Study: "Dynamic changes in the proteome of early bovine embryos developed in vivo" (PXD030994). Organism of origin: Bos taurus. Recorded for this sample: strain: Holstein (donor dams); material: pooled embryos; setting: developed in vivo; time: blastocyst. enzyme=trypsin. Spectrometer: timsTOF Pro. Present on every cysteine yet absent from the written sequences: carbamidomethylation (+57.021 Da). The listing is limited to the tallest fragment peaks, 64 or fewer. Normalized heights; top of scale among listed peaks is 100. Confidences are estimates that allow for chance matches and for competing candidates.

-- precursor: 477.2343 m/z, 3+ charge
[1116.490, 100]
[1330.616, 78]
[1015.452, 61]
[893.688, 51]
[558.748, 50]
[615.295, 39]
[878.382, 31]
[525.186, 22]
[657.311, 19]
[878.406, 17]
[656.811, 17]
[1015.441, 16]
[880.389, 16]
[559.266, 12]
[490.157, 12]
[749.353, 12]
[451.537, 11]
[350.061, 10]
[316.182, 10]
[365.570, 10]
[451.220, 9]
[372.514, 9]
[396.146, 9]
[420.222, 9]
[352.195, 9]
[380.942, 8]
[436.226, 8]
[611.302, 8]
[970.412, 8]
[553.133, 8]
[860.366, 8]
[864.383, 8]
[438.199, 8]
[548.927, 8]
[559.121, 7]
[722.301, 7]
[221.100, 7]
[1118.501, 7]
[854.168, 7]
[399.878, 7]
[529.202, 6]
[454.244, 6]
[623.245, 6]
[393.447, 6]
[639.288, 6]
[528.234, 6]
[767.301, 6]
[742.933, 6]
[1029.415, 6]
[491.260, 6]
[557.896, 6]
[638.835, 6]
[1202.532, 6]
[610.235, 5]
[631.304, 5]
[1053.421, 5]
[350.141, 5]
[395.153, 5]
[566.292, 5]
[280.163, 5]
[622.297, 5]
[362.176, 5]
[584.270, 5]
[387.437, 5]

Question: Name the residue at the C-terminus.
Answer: Lysine, written K.

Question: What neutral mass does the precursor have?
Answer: Neutral mass: 1428.681 Da; formula: (m/z − 1.00728) × 3.

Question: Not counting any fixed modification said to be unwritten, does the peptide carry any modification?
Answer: None.

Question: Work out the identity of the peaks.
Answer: 420.222 y3 +CLK, 491.260 y4 +A, 749.353 y6 +EE, 878.382 y7 +E, 1015.452 y8 +H, 1116.490 y9 +T, 558.748 y9^2, 615.295 y10^2 +L, 1330.616 y11 +T, 860.366 y7-H2O, 656.811 y11-H2O^2, 657.311 y11-NH3^2, 316.182 int(TLT), 352.195 int(LTH), 396.146 int(HEE), 490.157 int(EEAC), 525.186 int(HEEE)

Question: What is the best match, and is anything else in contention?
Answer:
1. VTLTHEEEACLK (99%)

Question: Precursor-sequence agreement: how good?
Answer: Expected m/z 477.2379; deviation -7.6 ppm.

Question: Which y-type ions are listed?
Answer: y3, y4, y6, y7, y8, y9, y10 and y11.

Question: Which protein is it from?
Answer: L-lactate dehydrogenase A chain (LDHA, P19858), residues 306 to 317 (shared; other genes: 1).